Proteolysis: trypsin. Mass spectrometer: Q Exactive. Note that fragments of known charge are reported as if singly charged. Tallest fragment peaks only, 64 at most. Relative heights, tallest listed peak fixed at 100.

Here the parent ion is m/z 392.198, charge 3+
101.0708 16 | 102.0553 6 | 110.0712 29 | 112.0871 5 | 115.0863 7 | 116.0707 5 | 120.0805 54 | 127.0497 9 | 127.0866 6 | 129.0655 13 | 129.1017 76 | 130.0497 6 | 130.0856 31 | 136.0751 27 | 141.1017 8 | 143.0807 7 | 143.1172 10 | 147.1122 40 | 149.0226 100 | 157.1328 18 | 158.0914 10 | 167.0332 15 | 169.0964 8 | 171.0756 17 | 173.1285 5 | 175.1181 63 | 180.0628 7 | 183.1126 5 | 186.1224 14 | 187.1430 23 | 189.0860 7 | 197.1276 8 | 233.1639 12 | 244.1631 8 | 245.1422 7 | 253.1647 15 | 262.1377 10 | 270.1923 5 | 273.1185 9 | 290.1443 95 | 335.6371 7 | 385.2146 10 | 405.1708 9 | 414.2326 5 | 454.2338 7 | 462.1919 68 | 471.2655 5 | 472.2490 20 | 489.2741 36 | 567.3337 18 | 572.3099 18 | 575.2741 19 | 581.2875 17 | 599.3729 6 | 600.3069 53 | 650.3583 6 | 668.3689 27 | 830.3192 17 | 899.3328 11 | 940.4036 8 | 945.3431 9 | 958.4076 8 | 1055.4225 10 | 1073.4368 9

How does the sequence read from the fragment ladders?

The 3+ precursor at m/z 392.198 corresponds to a neutral mass of 1173.572 Da.

y series read C-terminus first; origin at water plus a proton (19.018):
y1 175.1181: +156.1003 = R
y2 290.1443: +115.0262 = D
y3 405.1708: +115.0265 = D
y4 462.1919: +57.0211 = G
y5 575.2741: +113.0822 = L/I
Remainder from the last y ion to MH+: 599.31 = a stretch that the mass alone does not identify

The b series is read from the N-terminus and starts from a proton (1.007):
b2 270.1923: +269.1850 = a gap that fits L/I + R (order open)
b3 385.2146: +115.0223 = D
b4 472.2490: +87.0344 = S
b5 600.3069: +128.0579 = Q

Putting the steps together: [gap 269.1850]DSQLGDDR. This is not a full sequence. Mass does not tell L from I, so L stands for either.

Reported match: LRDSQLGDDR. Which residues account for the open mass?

269.1850: LR, 269.185 by calculation
Whole peptide: calculated 1173.574 Da, measured 1173.572.

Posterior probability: 99%
Marked peaks:
175.1181	y1
290.1443	y2
405.1708	y3
462.1919	y4
575.2741	y5
270.1923	b2
385.2146	b3
472.2490	b4
600.3069	b5
158.0914	y1-NH3
273.1185	y2-NH3
253.1647	b2-NH3
127.0866	b2-NH3(2+)
454.2338	b4-H2O
572.3099	a5
101.0708	Imm-Q
112.0871	Imm-R-NH3